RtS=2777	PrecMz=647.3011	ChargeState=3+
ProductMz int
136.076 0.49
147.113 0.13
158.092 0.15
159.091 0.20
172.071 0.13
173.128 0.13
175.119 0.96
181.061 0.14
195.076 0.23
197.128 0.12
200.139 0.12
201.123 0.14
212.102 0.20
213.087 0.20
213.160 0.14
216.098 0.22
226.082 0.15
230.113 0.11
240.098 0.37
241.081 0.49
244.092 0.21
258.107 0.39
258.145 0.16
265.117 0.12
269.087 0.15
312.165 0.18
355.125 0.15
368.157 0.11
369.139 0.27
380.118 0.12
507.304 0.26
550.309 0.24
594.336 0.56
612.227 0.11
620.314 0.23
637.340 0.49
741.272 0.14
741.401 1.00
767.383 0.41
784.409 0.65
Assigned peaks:
175.12,y1
784.41,y6
637.34,y5
241.08,b2-17
767.38,y6-17
258.11,b2
240.10,b2-18
369.14,b3-17
550.31,y4
620.31,y5-17
216.10,int EN-28
244.09,int EN
226.08,int EN-18
158.09,y1-17
741.27,b6-17
172.07,int GN
612.23,b5-17
230.11,a2
368.16,b3-18
Likeliest peptide: QEQENEGNNIFSGFK(+43.01)R
ID confidence: weak, 40%

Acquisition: Protease used: trypsin. Tandem mass spectra were obtained by HCD.